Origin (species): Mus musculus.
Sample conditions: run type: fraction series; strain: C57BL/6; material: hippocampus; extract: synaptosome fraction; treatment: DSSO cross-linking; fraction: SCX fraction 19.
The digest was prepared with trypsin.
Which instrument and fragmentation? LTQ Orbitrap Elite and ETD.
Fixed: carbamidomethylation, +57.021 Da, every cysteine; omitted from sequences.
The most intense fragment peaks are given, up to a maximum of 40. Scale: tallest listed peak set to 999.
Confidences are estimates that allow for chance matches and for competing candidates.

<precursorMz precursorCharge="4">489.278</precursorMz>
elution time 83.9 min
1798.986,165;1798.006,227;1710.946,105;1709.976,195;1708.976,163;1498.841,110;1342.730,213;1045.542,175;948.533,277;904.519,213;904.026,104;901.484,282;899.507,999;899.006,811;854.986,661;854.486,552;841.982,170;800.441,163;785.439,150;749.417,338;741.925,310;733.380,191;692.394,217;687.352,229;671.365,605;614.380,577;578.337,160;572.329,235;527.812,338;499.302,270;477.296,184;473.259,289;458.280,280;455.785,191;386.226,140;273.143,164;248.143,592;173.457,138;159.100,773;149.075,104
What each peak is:
159.10  z1 +R
273.14  z2 +N
386.23  z3 +L
473.26  z4 +S
572.33  z5 +V
687.35  z6 +D
800.44  z7 +L
901.48  z8 +T
1045.54  z10 +SG
671.37  z13^2 +KPA
749.42  z14^2 +R
854.49  z16^2 +LP
904.03  z17^2 +V
149.08  c1 +M
248.14  c2 +V
458.28  c4 +LP
614.38  c5 +R
455.79  c8^2 +KPA
499.30  c9^2 +S
527.81  c10^2 +G
578.34  c11^2 +T
692.39  c13^2 +LD
741.93  c14^2 +V
785.44  c15^2 +S
841.98  c16^2 +L
899.01  c17^2 +N
1342.73  z13+H
1498.84  z14+H
1708.98  z16+H
854.99  z16^2 13C
899.51  c17^2 13C
1709.98  z16+H 13C
Proposed peptide: MVLPRKPASGTLDVSLNR (0.99)
Molecular formula: C84H148N26O25S; Theoretical neutral mass: 1953.0830 Da; Share of listed intensity explained: 88%; Backbone bonds with an ion: 14 of 17; Protein match: COP9 signalosome complex subunit 8 (Cops8, Q8VBV7); Protein's organism: Mus musculus; Residues whose order the peaks leave open: L3-P4, K6-A8